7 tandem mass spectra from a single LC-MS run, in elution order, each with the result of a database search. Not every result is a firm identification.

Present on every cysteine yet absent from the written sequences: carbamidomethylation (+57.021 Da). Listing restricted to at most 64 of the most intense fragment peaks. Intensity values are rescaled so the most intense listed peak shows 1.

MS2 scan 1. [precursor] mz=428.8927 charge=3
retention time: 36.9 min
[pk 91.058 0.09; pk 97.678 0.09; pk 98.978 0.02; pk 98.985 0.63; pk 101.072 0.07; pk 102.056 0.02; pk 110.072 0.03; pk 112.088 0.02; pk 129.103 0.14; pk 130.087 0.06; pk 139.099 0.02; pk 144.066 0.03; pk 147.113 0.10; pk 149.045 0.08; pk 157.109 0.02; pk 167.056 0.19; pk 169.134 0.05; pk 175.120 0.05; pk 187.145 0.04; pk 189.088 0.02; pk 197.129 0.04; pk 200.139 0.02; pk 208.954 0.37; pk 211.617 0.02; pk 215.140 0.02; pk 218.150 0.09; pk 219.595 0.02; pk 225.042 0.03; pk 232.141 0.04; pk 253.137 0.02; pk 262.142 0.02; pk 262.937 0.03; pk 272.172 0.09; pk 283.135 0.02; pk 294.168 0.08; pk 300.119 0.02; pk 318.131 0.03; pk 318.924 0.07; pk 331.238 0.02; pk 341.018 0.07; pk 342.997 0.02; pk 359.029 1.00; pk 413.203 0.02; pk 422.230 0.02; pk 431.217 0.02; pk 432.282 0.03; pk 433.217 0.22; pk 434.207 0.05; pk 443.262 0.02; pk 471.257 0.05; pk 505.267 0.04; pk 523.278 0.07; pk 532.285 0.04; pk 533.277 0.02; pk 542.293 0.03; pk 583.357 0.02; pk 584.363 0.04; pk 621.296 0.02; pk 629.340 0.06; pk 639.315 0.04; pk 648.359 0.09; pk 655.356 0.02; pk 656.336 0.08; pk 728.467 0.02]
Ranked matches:
1. KN(deam)NIANPVSNGR, 0.50
2. KNN(deam)IANPVSNGR, 0.40
The peaks do not settle the modification site.
Protein: Uncharacterized protein (LtaPh_3032500, A0A640KPI4)
Peak labels, assuming the first: immonium R-NH3 = 112.088; y1-H2O = 157.109; y1 = 175.120; y2 = 232.141; y4 = 433.217; a4 = 443.262; b4 = 471.257; y5 = 532.285; b5 = 542.293; y6 = 629.340; b6-NH3 = 639.315; b6 = 656.336

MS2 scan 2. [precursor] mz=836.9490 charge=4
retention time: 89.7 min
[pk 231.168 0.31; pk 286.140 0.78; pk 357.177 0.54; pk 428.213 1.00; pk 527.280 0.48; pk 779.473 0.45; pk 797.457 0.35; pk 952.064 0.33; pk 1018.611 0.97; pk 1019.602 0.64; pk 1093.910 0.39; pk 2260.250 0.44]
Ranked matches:
1. DVAAAVASGTAGSAADAAAPAKTAVSAAPAAPAKPAPAK with an M+2 precursor, 0.60
Peak labels: b3 = 286.140; b4 = 357.177; b5 = 428.213; b6 = 527.280; y8 = 779.473; y11 = 1018.611

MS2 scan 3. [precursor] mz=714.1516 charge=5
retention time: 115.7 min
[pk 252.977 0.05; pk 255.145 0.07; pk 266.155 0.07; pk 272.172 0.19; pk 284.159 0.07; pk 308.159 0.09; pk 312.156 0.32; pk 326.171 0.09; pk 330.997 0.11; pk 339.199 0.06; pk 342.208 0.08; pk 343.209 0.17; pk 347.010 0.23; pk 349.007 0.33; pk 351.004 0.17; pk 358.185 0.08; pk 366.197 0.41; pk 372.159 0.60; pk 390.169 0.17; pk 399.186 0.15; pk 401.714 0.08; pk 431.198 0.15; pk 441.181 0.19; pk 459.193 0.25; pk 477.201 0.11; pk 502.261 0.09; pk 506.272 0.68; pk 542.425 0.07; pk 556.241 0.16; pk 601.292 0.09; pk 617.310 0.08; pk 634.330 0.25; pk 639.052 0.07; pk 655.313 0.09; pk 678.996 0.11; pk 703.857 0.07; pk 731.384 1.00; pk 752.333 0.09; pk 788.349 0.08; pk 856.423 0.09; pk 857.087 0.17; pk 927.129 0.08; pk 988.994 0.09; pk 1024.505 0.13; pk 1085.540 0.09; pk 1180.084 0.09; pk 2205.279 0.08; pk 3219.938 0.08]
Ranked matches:
1. ELM(ox)SPVDPLGGLAHKDYYRDPATGYAPQYAPR with an M+2 precursor, 0.90
Share of listed intensity explained: 65%
Cleavages seen: 10 of 31
Protein: Uncharacterized protein (LtaPh_2719700, A0A640KKQ5)
Stretches of unproven order: E1-M3, P5-D7, P8-L9, G10-Y25, P31-R32
Peak labels: y2-NH3 = 255.145; y2 = 272.172; internal SPV = 284.159; internal PVD = 312.156; b3-CH4SO = 326.171; y3 = 343.209; y6++ = 366.197; b3-H2O = 372.159; b3 = 390.169; internal SPVD = 399.186; y7++ = 401.714; internal M(ox)SPV = 431.198; b4-H2O = 459.193; b4 = 477.201; y4 = 506.272; b5-H2O = 556.241; y5-NH3 = 617.310; y5 = 634.330; b6-H2O = 655.313; y6 = 731.384; b7 = 788.349; y23+++ = 856.423

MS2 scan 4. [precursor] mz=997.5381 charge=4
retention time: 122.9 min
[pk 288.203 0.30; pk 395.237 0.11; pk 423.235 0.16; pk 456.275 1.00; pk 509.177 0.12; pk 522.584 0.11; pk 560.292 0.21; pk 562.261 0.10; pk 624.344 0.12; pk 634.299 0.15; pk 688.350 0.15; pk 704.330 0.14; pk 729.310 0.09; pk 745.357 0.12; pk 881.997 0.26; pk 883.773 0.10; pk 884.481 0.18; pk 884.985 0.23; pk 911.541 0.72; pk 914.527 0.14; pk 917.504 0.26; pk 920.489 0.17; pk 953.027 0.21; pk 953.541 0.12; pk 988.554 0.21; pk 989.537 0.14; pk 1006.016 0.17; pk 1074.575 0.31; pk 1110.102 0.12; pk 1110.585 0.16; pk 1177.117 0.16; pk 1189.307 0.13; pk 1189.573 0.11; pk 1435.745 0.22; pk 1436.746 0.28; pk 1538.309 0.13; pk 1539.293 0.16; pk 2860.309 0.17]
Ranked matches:
1. TALHHQLLRPAVTEEAAGDAAAGAPVVALEDPRLQELR with an M+1 precursor, 0.90
Share of listed intensity explained: 66%
Cleavages seen: 13 of 37
Protein: Uncharacterized protein (LtaPh_1503300, A0A640KHI2)
Stretches of unproven order: T1-H4, R9-V12, T13-A16, G18-D19, G23-D31, P32-E36, L37-R38
Peak labels: y2 = 288.203; a4 = 395.237; b4 = 423.235; y7++ = 456.275; b5 = 560.292; internal PRLQE = 624.344; b6 = 688.350; y16++ = 881.997; y26+++ = 883.773; b16++ = 884.481; b16++ isotope = 884.985; y7 = 911.541; b8 = 914.527; y17++ = 917.504; y18++ = 953.027; y19++ = 988.554; b19++ = 1006.016; y21++ = 1074.575; y22++ = 1110.102; b31++ = 1538.309

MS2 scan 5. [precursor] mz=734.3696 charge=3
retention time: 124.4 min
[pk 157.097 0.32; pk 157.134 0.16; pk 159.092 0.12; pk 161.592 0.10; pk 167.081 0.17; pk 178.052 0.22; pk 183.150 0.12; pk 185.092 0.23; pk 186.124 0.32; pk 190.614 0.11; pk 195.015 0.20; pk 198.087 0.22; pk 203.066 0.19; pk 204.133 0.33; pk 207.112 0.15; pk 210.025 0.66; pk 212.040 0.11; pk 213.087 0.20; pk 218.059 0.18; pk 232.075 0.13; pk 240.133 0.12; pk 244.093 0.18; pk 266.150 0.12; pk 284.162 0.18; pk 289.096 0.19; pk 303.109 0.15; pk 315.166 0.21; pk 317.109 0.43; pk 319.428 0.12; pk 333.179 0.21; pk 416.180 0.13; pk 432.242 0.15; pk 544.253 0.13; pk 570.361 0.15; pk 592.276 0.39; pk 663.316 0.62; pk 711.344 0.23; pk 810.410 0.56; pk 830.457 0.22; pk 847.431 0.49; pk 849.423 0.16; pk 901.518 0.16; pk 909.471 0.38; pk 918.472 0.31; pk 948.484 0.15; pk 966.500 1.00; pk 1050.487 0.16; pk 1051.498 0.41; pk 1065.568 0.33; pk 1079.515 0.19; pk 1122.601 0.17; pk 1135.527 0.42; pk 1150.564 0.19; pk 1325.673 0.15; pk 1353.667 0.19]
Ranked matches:
1. ENVRPDVVGVGCALAACVEGK with an M+1 precursor, 0.99
Share of listed intensity explained: 58%
Cleavages seen: 14 of 20
Protein: Pentacotripeptide-repeat region of PRORP domain-containing protein (LtaPh_2423600, A0A640KJ81)
Stretches of unproven order: E1-N2, V3-D6, L14-A15, G20-K21
Peak labels: internal VG = 157.097; internal PD-CO = 185.092; y2-H2O = 186.124; y2 = 204.133; internal PD = 213.087; internal GC = 218.059; internal CA = 232.075; b2 = 244.093; internal GCA = 289.096; a3 = 315.166; y3 = 333.179; y4 = 432.242; y5 = 592.276; y6 = 663.316; b6 = 711.344; b7 = 810.410; y8 = 847.431; b8 = 909.471; y9 = 918.472; b9-H2O = 948.484; b9 = 966.500; b10 = 1065.568; b11 = 1122.601; y11 = 1135.527; b13 = 1353.667

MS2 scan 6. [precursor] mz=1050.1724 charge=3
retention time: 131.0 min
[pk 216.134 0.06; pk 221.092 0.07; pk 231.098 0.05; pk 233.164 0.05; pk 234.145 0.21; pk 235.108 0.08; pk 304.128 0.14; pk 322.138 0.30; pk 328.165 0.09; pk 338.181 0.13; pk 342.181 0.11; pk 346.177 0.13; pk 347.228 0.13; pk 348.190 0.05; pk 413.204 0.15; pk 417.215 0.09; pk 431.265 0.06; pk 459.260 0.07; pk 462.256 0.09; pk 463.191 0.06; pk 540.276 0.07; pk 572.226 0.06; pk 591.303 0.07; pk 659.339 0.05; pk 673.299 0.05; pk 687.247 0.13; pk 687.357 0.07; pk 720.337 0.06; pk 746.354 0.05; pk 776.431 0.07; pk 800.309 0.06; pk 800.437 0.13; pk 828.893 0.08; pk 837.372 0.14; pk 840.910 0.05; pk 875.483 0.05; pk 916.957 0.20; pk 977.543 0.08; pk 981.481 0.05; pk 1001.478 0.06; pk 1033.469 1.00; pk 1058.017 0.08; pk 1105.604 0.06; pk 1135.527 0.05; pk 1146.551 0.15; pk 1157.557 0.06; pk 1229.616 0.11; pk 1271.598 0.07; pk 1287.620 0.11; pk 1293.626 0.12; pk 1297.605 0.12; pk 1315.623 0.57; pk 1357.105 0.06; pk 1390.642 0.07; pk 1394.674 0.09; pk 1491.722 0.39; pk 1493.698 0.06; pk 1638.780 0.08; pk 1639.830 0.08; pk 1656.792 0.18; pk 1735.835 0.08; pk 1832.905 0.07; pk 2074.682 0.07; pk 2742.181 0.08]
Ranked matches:
1. GYTLWNEHRGTPPFPTFIPSEEEDLSK with an M+1 precursor, 0.99
Share of listed intensity explained: 70%
Cleavages seen: 16 of 26
Protein: Large ribosomal subunit protein uL3m (LtaPh_2900300, A0A640KS05)
Stretches of unproven order: G1-Y2, L4-R9, G10-T11, P19-E21, S26-K27
Peak labels: y2-H2O = 216.134; b2 = 221.092; y2 = 234.145; b3-H2O = 304.128; b3 = 322.138; internal FPT-H2O = 328.165; internal PPF = 342.181; internal FPT = 346.177; y3 = 347.228; b4-H2O = 417.215; internal PTFI = 459.260; y4 = 462.256; y5 = 591.303; internal PSEEED = 687.247; y6 = 720.337; y13++ = 746.354; b14++ = 828.893; y16++ = 916.957; b17++ = 1001.478; y9 = 1033.469; b18++ = 1058.017; y10 = 1146.551; b9 = 1157.557; a11 = 1287.620; y11 = 1293.626; b11-H2O = 1297.605; b11 = 1315.623; y12 = 1394.674; y13 = 1491.722; y14 = 1638.780; b14 = 1656.792; y15 = 1735.835; y16 = 1832.905

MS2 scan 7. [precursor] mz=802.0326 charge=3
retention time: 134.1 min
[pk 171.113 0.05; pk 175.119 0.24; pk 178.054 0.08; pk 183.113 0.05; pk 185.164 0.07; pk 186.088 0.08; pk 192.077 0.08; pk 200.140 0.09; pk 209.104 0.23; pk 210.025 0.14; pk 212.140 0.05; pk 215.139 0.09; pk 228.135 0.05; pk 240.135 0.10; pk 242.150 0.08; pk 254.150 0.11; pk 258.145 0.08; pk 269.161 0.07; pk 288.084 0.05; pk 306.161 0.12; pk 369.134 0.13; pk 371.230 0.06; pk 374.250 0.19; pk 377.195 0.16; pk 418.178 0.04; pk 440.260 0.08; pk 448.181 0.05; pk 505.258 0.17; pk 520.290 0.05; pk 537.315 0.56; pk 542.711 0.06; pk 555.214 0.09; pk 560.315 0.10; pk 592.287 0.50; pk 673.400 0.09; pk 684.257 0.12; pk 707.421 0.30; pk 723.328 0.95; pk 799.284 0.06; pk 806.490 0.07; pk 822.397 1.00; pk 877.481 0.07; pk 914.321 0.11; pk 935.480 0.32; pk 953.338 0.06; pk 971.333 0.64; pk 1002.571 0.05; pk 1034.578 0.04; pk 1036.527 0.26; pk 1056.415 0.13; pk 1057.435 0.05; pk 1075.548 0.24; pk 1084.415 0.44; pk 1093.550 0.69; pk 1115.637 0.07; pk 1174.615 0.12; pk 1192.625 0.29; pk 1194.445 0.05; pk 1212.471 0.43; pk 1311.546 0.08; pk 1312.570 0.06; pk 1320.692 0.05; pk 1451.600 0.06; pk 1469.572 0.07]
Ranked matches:
1. AHCWEDN(deam)GLQVGTLVMSQAMR, 0.99
Share of listed intensity explained: 74%
Cleavages seen: 18 of 20
Protein: Uncharacterized protein (LtaPh_2117000, A0A640KFB9)
Stretches of unproven order: A1-H2, N7-G8
Peak labels: internal GL = 171.113; y1 = 175.119; internal QV-CO = 200.140; b2 = 209.104; internal TL = 215.139; internal QV = 228.135; internal VGT-H2O = 240.135; internal LQ = 242.150; internal VGT = 258.145; internal DN(deam)G = 288.084; y2 = 306.161; b3 = 369.134; internal VGTL = 371.230; y3 = 377.195; internal MSQA = 418.178; y4 = 505.258; b9++ = 542.711; b4 = 555.214; y5 = 592.287; b5 = 684.257; y6 = 723.328; b6 = 799.284; y7 = 822.397; y8 = 935.480; b8 = 971.333; y9 = 1036.527; a9 = 1056.415; y10-H2O = 1075.548; b9 = 1084.415; y10 = 1093.550; y11-H2O = 1174.615; y11 = 1192.625; b10 = 1212.471; b11 = 1311.546; b13-H2O = 1451.600

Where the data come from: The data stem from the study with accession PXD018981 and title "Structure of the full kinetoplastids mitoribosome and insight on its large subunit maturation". The study covers Leishmania tarentolae and Trypanosoma cruzi cruzi. The digest was prepared with trypsin. The fragmentation method was HCD, and the measurements were made on Q Exactive.